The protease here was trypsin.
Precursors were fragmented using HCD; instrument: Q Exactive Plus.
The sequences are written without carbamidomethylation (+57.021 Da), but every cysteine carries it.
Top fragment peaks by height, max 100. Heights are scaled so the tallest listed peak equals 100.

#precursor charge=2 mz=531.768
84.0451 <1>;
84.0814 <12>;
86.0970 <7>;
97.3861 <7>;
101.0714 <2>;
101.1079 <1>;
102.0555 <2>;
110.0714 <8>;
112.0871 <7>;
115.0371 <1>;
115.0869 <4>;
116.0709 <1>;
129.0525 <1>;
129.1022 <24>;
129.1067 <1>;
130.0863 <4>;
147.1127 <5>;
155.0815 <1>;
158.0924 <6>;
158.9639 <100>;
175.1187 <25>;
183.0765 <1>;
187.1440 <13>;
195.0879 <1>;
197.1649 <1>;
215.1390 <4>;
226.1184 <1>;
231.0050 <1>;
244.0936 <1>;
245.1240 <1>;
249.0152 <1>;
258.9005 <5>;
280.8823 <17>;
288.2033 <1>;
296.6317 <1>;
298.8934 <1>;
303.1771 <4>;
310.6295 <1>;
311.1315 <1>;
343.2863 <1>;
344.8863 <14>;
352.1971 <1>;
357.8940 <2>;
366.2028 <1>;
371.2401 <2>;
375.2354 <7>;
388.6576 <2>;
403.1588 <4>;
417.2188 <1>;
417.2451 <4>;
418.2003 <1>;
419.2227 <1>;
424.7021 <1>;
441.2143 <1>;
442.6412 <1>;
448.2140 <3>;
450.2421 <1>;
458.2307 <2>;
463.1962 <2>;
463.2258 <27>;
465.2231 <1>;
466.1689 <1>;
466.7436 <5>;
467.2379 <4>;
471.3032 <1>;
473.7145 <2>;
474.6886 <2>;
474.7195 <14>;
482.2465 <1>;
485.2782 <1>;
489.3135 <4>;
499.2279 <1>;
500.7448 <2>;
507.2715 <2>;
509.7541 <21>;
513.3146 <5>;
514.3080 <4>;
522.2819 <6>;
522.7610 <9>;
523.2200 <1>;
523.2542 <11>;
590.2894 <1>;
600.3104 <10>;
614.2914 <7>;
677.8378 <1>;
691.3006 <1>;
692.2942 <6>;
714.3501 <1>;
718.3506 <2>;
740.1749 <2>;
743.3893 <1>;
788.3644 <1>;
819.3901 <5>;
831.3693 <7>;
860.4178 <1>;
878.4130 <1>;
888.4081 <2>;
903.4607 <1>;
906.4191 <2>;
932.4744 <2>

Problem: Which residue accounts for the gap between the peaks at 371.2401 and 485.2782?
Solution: Spacing 114.0381 -> asparagine (N), residue mass 114.0429.

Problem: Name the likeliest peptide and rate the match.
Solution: TLRNDNSSR, 0.99

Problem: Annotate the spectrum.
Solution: imm(L/I) = 86.0970; imm(R-NH3) = 112.0871; y_1-NH3+ = 158.0924; y_1+ = 175.1187; a_2+ = 187.1440; b_2+ = 215.1390; y_2-NH3+ = 245.1240; b_3+ = 371.2401; y_7++ = 424.7021; y_4+ = 463.2258; b_4+ = 485.2782; parent-H2O++ = 522.7610; parent-NH3++ = 523.2542; b_5+ = 600.3104; y_6+ = 692.2942; b_6+ = 714.3501; y_7-NH3+ = 831.3693; a_8+ = 860.4178; b_8+ = 888.4081

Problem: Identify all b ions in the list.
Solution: b2, b3, b4, b5, b6 and b8.

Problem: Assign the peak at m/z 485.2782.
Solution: Ion: b_4+. m/z: 485.2782. Corresponds to the first 4 residues (TLRN), charge 1+.

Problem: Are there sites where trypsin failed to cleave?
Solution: The number of missed sites is 1: after R3.

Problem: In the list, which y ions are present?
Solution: y1, y4, y6 and y7.